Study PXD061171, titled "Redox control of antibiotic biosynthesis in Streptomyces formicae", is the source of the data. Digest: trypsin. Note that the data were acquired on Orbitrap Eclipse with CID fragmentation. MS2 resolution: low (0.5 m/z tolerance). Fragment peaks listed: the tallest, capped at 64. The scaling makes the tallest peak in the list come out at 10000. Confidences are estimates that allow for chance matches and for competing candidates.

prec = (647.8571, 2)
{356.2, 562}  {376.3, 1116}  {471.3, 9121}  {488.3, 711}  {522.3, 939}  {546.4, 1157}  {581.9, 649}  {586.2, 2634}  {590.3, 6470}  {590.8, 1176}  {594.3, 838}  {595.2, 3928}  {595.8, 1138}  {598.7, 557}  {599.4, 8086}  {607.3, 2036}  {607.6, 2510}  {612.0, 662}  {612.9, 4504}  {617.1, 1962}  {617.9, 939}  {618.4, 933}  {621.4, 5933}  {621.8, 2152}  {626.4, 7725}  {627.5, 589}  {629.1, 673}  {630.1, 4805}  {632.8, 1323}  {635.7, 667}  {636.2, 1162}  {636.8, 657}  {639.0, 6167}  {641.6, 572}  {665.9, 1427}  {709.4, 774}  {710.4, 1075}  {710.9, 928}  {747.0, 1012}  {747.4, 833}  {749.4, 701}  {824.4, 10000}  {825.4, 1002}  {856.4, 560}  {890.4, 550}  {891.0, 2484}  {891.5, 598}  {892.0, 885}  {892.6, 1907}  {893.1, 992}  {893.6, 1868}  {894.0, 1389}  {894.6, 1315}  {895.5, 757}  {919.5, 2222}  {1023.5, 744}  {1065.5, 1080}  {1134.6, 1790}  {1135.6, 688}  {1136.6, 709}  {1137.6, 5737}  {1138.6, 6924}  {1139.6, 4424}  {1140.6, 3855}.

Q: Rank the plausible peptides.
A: [+304.2071]-AGLYDAQRP, 99%

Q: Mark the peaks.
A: 471.3 [y4]; 586.2 [y5]; 749.4 [y6]; 919.5 [y8]; 376.3 [b1]; 546.4 [b3]; 709.4 [b4]; 824.4 [b5]; 1023.5 [b7]; 590.3 [b8(2+)]; 639.0 [parent-H2O(2+)]; 825.4 [b5 M+1]

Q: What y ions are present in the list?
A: y4, y5, y6 and y8.

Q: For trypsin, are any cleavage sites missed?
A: None present.